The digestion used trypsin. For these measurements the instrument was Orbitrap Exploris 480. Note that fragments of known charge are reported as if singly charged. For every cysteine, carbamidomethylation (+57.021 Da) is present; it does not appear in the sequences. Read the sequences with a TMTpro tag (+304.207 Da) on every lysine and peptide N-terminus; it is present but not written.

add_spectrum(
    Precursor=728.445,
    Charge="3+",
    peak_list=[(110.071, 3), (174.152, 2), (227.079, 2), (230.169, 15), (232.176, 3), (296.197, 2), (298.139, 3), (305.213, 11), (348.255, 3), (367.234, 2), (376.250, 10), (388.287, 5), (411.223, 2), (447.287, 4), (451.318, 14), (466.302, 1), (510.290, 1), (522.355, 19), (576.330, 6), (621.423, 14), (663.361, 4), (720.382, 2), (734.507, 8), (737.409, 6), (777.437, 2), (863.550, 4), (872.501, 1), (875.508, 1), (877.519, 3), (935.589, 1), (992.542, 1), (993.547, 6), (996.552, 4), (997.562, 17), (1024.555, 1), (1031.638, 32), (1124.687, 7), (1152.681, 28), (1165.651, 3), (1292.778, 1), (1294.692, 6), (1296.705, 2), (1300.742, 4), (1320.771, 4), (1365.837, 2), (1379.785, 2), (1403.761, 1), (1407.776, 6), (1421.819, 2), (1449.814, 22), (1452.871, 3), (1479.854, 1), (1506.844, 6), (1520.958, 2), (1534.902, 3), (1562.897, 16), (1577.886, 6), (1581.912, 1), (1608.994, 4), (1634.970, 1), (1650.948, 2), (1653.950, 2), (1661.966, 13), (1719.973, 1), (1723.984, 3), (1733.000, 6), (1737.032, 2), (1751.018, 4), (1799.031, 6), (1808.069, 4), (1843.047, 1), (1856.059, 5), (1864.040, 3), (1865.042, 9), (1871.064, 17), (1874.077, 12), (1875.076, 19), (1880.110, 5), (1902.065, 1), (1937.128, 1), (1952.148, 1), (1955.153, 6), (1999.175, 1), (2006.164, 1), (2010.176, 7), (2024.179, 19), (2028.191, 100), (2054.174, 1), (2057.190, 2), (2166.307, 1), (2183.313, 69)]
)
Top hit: AAESGKPAEIVAK [near certain, 99%]
Mods: only the fixed ones
Calculated monoisotopic mass: 2182.3143 Da
Cleavages seen: 11 of 12
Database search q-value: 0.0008
Measured neutral mass: 2182.313 Da
Stretches of unproven order: P7-A8
Identified fragments: 451.318: y1, 522.355: y2, 621.423: y3, 734.507: y4, 863.550: y5, 1031.638: y7, 1520.958: y9, 1737.032: y11, 1808.069: y12, 376.250: b1, 447.287: b2, 576.330: b3, 663.361: b4, 720.382: b5, 1152.681: b6, 1320.771: b8, 1449.814: b9, 1562.897: b10, 1661.966: b11, 1733.000: b12, 348.255: a1, 1124.687: a6, 1292.778: a8, 1421.819: a9, 1534.902: a10, 2183.313: prec, 298.139: PAE internal, 411.223: PAEI internal, 510.290: PAEIV internal, 305.213: cleaved tag